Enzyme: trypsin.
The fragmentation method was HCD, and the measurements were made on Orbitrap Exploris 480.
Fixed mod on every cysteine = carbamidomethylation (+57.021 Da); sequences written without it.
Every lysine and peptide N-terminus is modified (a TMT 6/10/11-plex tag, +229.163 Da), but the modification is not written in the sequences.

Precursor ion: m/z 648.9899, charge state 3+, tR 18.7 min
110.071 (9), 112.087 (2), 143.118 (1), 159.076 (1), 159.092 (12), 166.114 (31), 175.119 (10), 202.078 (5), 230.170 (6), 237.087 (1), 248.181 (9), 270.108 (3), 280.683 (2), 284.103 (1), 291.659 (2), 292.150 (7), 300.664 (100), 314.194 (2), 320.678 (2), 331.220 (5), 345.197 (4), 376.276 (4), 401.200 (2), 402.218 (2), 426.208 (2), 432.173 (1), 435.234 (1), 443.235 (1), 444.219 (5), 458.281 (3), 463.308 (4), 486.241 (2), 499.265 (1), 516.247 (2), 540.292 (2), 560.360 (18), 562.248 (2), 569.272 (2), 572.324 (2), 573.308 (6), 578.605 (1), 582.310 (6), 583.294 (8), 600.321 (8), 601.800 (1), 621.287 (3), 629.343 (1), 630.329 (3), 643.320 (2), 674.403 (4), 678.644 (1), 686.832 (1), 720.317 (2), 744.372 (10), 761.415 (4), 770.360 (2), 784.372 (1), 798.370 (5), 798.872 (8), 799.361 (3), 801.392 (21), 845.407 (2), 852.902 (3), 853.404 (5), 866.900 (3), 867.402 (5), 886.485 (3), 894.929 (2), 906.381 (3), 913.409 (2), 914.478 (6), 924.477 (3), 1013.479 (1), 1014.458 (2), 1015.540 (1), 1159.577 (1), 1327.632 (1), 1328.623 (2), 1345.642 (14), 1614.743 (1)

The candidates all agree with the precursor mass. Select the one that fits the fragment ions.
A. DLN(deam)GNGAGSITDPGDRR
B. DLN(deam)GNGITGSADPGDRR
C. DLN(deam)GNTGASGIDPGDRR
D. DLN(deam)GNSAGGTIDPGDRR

Which one? B, DLN(deam)GNGITGSADPGDRR. The matched b and y ions number 14 for A, 17 for B, 15 for C and 13 for D.

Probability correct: 0.98
Ion assignments:
y5^2: 300.664
y2^2: 166.114
b6: 801.392
b12: 1345.642
b5: 744.372
y1: 175.119
y5: 600.321
y5-17: 583.294
y5-17^2: 292.150
cleaved tag: 230.170
b7: 914.478
b3: 573.308
y5-18: 582.310
y2: 331.220
b1: 345.197
b4: 630.329
b2: 458.281
a7: 886.485
internal-DPG: 270.108
internal-PGDR: 426.208
y5-18^2: 291.659
Imm-R-17: 112.087
y2-17: 314.194
b12-17: 1328.623
y10-17: 1014.458
y4-17: 486.241
y9-17: 913.409
precursor-17^3: 643.320
y10^2: 516.247
b6-17: 784.372
y14^2: 686.832
b12-18: 1327.632
internal-TG: 159.076
b15: 1614.743
y10-18: 1013.479
b10: 1159.577